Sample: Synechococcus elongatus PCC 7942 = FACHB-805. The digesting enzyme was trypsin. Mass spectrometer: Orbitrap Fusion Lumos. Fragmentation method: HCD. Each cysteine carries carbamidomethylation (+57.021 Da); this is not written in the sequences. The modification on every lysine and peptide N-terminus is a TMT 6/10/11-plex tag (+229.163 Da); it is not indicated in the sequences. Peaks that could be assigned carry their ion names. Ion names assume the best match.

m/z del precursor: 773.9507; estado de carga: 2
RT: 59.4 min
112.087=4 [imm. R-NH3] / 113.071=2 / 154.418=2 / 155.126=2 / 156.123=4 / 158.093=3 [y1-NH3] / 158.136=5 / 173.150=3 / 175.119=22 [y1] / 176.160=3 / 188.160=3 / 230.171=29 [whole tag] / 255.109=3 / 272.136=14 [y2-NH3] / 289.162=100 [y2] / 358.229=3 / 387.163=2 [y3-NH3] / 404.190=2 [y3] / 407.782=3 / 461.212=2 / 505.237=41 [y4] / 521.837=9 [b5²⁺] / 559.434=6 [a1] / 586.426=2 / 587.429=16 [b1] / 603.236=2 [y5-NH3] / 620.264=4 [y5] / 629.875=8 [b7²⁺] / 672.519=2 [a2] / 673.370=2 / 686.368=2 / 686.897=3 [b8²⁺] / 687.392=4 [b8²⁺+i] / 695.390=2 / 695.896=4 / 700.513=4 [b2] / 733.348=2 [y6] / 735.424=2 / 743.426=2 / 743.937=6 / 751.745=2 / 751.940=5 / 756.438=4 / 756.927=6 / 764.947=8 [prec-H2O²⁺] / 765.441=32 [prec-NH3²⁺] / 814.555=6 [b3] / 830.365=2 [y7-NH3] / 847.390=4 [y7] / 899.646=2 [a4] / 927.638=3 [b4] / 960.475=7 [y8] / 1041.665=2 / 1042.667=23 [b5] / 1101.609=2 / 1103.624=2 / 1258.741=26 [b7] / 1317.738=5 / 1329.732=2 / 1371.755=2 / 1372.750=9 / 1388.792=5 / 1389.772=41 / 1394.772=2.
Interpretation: KINIDTDNR (prob. 99%)
Molecular formula: C60[13C]8H117N17[15N]2O21
Monoisotopic mass: 1545.8881 Da
Error: -0.8 ppm
Explained intensity: 73%
Protein match: Fructose-1,6-bisphosphate aldolase (cbbA, Q8VW88)
Organism: Synechococcus elongatus
Stretches of unproven order: none